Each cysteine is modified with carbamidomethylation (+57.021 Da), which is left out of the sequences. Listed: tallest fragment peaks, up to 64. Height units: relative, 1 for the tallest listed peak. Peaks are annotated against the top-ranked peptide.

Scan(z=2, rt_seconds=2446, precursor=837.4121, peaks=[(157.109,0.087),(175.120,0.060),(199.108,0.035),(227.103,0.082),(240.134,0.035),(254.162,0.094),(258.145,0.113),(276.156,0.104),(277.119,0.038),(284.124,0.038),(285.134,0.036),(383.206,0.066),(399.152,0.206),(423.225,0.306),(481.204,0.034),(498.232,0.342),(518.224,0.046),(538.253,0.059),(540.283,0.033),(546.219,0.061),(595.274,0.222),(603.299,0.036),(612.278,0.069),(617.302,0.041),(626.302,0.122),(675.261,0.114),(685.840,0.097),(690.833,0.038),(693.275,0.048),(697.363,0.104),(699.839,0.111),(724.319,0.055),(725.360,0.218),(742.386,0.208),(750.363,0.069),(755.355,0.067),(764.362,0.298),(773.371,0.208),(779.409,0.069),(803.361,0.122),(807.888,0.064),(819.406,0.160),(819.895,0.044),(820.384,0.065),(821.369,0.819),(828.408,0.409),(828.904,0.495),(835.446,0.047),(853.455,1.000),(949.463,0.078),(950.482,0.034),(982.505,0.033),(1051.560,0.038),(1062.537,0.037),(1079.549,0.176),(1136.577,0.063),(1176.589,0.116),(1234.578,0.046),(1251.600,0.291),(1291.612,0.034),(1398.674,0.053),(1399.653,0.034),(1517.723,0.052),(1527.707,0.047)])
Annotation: 199.11 int(PE-CO), 227.10 int(PE), 254.16 b2, 258.15 y2-H2O, 276.16 y2, 277.12 int(FE), 284.12 int(PEG), 383.21 b3, 399.15 int(PEGD), 423.23 y3, 481.20 b4-NH3, 498.23 b4, 538.25 y4, 540.28 b9^2, 546.22 int(PEGDF), 595.27 y5, 612.28 b5, 617.30 b11-H2O^2, 626.30 b11^2, 675.26 int(PEGDFE), 690.83 b12-H2O^2, 697.36 a6, 699.84 b12^2, 724.32 y6, 725.36 b6, 750.36 y13-H2O^2, 755.36 b13-H2O^2, 764.36 b13^2, 803.36 y7-H2O, 821.37 y7, 828.41 precursor-H2O^2, 828.90 precursor-NH3^2, 835.45 b7-H2O, 853.46 b7, 949.46 y8, 1051.56 a9, 1062.54 y9, 1079.55 b9, 1136.58 b10, 1176.59 y10, 1234.58 b11-NH3, 1251.60 b11, 1291.61 y11, 1398.67 b12, 1517.72 y13, 1527.71 b13
Peptide call: RPEDNLKPEGDFEK
Confidence: 0.99
Other candidates: none
Modified residues: none
Elemental formula: C72H112N20O26
Monoisotopic mass: 1672.8057 Da
Cleavages seen: 13 of 13

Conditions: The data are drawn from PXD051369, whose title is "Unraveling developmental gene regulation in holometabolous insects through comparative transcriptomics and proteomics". The sample was sourced from Bombyx mori. Digestion: trypsin. The instrument in this experiment was Orbitrap Exploris 480; ions were fragmented by HCD.